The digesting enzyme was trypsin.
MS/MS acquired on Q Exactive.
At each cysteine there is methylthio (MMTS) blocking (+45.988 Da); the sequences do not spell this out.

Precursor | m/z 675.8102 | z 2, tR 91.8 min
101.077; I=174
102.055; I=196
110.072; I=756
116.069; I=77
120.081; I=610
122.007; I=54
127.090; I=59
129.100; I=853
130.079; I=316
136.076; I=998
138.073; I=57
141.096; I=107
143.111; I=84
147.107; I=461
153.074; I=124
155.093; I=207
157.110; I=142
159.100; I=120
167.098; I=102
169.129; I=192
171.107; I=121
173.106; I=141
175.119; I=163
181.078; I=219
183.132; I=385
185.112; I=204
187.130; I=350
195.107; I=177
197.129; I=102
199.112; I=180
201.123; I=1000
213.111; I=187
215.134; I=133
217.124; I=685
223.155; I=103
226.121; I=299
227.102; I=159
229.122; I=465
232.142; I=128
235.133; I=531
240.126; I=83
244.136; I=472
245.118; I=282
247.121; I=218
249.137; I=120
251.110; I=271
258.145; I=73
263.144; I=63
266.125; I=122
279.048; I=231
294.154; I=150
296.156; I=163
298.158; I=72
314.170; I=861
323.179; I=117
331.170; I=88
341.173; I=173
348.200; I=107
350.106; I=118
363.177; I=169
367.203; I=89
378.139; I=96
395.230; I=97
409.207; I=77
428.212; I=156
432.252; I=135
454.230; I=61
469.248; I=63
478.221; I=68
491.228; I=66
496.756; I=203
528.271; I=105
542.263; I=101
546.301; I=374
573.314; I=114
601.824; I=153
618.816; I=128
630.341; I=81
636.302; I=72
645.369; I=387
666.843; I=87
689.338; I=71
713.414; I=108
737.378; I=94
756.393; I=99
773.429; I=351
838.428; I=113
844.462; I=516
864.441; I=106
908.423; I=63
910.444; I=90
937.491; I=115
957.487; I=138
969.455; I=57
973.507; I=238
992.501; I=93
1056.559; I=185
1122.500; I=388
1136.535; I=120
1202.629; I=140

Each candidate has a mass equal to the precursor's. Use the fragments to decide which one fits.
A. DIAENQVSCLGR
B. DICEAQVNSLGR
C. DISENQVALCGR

Choice B (DICEAQVNSLGR). Tally of matched b and y ions: 4 for A, 10 for B and 4 for C.

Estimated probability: 99%
Ions assigned:
y(1): 175.119
y(2): 232.142
y(4): 432.252
y(5): 546.301
y(6): 645.369
y(7): 773.429
y(8): 844.462
y(9): 973.507
y(10): 1122.500
b(2): 229.122
y(1)-H2O: 157.110
y(7)-NH3: 756.393
a(2): 201.123
SLG internal: 258.145
EAQV internal: 428.212
Imm-E: 102.055